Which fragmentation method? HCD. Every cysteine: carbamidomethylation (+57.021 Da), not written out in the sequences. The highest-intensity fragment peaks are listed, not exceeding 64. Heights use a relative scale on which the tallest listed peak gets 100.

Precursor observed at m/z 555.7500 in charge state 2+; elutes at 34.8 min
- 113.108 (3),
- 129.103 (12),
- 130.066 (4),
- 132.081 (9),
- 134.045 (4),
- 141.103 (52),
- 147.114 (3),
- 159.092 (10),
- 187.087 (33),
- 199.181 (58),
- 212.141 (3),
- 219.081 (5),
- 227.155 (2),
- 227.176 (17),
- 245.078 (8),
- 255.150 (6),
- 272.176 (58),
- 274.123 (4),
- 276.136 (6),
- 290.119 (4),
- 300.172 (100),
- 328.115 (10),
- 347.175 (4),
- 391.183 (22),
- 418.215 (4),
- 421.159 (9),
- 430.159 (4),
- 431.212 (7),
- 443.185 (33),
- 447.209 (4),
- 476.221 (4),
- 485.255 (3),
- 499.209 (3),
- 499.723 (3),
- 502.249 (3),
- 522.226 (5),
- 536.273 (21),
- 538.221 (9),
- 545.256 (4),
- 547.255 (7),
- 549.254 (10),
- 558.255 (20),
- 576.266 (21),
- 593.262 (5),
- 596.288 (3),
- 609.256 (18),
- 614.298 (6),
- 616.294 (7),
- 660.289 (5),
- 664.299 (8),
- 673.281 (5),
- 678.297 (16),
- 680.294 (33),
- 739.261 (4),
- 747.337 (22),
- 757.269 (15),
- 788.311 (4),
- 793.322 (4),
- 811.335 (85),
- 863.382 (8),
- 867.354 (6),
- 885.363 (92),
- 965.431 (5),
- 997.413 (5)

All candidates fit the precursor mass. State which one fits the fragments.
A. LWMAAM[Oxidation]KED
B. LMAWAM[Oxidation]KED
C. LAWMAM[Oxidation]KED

The answer is A, LWMAAM[Oxidation]KED.

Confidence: good
Peak identities:
300.172: b2
811.335: y7
272.176: a2
680.294: y6
747.337: y7-CH4SO
391.183: y3
609.256: y5
159.092: immonium W
538.221: y4
421.159: MAAM[Oxidation] internal
245.078: y2-H2O
431.212: b3
616.294: y6-CH4SO
997.413: y8
274.123: MAA internal
793.322: y7-H2O
545.256: y5-CH4SO
418.215: AAM[Oxidation]K internal
347.175: AM[Oxidation]K internal
134.045: y1
476.221: AM[Oxidation]KE internal
290.119: AAM[Oxidation] internal
502.249: b4
499.209: y8(2+)